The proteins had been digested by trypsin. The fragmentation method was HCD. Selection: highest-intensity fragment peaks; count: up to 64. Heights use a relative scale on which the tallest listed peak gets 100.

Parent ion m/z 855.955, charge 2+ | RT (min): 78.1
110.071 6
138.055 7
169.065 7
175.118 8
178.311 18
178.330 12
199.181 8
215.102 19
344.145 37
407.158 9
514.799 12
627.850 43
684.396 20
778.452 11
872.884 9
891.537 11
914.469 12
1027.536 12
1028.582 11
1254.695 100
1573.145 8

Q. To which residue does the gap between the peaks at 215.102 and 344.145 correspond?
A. A gap of 129.043 fits glutamate (E), residue mass 129.043.

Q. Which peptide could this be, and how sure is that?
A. DVEIPEHIDIYLVR
How sure: 0.99

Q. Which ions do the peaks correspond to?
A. imm. H 110.07; y1 175.12; b2 215.10; b3 344.15; y8²⁺ 514.80; y10²⁺ 627.85; y11²⁺ 684.40; y6 778.45; y7 891.54; y8 1028.58; y10 1254.70

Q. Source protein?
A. RHTO0S02e05600g1_1 (RHTO0S_02e05600g, A0A061AHT5, Rhodotorula toruloides), residues 129 to 142 (other genes whose proteins hold it: 3).

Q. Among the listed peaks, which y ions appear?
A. y1, y6, y7, y8, y10 and y11.

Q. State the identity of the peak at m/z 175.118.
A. m/z 175.118 is labelled y1, which refers to the last residue (R), charge 1+.

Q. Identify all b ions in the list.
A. b2 and b3.